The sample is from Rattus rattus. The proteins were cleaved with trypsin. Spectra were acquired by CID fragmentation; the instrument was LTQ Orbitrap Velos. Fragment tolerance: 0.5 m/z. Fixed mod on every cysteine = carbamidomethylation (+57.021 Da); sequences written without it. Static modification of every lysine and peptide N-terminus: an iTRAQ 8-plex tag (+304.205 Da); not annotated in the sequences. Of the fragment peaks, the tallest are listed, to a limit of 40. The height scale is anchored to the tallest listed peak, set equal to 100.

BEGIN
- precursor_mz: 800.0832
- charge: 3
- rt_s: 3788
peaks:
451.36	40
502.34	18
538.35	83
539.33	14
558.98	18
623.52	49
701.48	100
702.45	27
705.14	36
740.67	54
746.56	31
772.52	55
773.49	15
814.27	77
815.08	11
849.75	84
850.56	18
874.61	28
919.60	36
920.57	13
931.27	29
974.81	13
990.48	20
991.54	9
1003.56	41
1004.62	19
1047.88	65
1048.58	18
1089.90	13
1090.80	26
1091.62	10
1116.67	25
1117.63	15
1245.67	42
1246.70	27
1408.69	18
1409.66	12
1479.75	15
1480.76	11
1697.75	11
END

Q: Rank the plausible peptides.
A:
- AELQGAEIEYAM(ox)AYSK [0.99]

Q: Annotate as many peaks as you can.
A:
y3: 701.48
b13(2+): 849.75
y2: 538.35
b12(2+): 814.27
y4: 772.52
b11(2+): 740.67
b9(2+): 623.52
b9: 1245.67
b7: 1003.56
y1: 451.36
b10(2+): 705.14
y5: 919.60
b4: 746.56
b14(2+): 931.27
b6: 874.61
b9 iso1: 1246.70
y3 iso1: 702.45
b8: 1116.67
y6: 990.48
b7 iso1: 1004.62
b7(2+): 502.34
b8(2+): 558.98
b10: 1408.69
y4 iso1: 773.49
b8 iso1: 1117.63
b11: 1479.75
y2 iso1: 539.33
b15(2+): 974.81
y5 iso1: 920.57
b10 iso1: 1409.66
b13: 1697.75
b11 iso1: 1480.76
y6 iso1: 991.54

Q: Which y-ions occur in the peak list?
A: y1, y2, y3, y4, y5 and y6.

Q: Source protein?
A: Myeloid-derived growth factor (Mydgf, A0A8I5ZTQ0, Rattus norvegicus), residues 103 to 118.

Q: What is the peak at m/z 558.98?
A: m/z 558.98 is assigned as b8(2+), that is, the first 8 residues (AELQGAEI), charge 2+.

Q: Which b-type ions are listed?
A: b4, b6, b7, b8, b9, b10, b11, b12, b13, b14 and b15.